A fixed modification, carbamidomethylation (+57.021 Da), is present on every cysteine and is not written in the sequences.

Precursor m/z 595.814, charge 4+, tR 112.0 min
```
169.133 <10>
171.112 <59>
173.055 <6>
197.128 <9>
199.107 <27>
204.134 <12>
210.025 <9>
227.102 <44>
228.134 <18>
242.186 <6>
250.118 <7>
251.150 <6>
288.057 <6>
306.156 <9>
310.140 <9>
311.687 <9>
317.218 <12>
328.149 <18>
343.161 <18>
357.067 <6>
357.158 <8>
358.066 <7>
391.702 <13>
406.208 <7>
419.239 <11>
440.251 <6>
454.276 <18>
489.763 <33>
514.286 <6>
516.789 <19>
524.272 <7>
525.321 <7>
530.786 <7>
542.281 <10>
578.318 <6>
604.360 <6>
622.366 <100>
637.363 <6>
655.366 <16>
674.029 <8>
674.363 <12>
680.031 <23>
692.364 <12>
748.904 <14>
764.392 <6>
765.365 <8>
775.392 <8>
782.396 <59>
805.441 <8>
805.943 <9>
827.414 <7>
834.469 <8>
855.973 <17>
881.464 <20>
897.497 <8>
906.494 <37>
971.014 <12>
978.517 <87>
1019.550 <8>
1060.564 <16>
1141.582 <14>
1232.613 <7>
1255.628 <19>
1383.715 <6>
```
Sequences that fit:
* GLGDPETTLLKNYPVCPAHLGK	confident, 99%
Explained intensity: 82%
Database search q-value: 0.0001
Protein's organism: Arabidopsis thaliana
Residues whose order the peaks leave open: G1-L2, P17-A18, G21-K22
Assigned peaks:
622.366,y6
978.517,y9
171.112,b2
782.396,y7
227.102,internal PE
906.494,y16++
489.763,y9++
199.107,internal PE-CO
680.031,y18+++
881.464,y8
1255.628,y11
228.134,b3
343.161,b4
454.276,y4
328.149,internal PET
855.973,y15++
655.366,internal PETTLL
748.904,y13++
1141.582,y10
391.702,y7++
317.218,y3
692.364,y12++
971.014,y17++
204.134,y2
419.239,internal PAHL
169.133,internal PV-CO
542.281,internal PETTL
310.140,internal PET-H2O
805.943,y14++ 13C
306.156,internal PAH
197.128,internal PV
311.687,y6++
805.441,y14++
1019.550,y18++
357.158,internal PVC
765.365,y7-NH3
406.208,internal KNY
242.186,internal LK
1383.715,y12
251.150,internal HL
173.055,internal GD

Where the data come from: The origin of the sample is Arabidopsis thaliana. Sample details: strain: Col-0; material: flower buds. Proteolysis was carried out with trypsin. Analysis was carried out on Q Exactive.